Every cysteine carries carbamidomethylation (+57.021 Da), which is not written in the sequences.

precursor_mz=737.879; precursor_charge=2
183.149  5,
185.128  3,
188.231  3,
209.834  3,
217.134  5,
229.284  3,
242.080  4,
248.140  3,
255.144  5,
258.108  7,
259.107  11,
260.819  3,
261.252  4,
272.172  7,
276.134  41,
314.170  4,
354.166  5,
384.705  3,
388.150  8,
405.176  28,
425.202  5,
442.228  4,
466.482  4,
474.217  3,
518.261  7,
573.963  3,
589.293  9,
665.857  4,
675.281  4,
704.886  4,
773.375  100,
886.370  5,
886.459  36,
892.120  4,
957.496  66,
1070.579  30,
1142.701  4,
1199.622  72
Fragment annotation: 272.172 [y2], 773.375 [y6], 957.496 [y8], 1070.579 [y9], 1199.622 [y10], 276.134 [b2], 405.176 [b3], 518.261 [b4], 589.293 [b5], 886.459 [b8], 255.144 [y2-NH3], 259.107 [b2-NH3], 388.150 [b3-NH3], 248.140 [a2], 185.128 [int IA], 258.108 [int QE], 314.170 [int EIA], 442.228 [int QEIA]
Putative peptide: FQEIALPSMWPR (0.99)
Modifications: none; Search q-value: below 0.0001; Organism: Chaetomium thermophilum; Precursor neutral mass: 1473.743 Da; Residues whose order the peaks leave open: F1-Q2, P7-S8, M9-W10, P11-R12

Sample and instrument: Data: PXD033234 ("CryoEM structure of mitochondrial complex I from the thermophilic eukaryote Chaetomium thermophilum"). Source species: Thermochaetoides thermophila. Proteolysis was carried out with trypsin. Fragmentation: HCD; instrument: Orbitrap Fusion Lumos.